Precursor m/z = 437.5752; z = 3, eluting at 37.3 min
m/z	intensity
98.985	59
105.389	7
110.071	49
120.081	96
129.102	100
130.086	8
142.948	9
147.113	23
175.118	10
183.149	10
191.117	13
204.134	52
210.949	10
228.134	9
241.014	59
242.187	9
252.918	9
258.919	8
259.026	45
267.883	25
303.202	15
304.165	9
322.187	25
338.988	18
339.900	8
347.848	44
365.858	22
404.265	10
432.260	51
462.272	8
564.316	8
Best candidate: KFGVLSDNFVGK (90%)
Intensity explained: 45%
Cleavages seen: 5 of 11
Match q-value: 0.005
Precursor neutral mass: 1309.704 Da
Residues the ladder does not order: K1-V4, L5-D7, N8-F9
Peak identities:
immonium F 120.08
y1-H2O 129.10
y1-NH3 130.09
y1 147.11
y2 204.13
y3 303.20
FGV internal 304.17
a4 404.27
b4 432.26
y5 564.32

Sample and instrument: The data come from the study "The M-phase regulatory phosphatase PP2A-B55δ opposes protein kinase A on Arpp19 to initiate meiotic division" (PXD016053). The sample material stems from Xenopus laevis. Protein cleavage by trypsin. Spectrometer: Q Exactive Plus.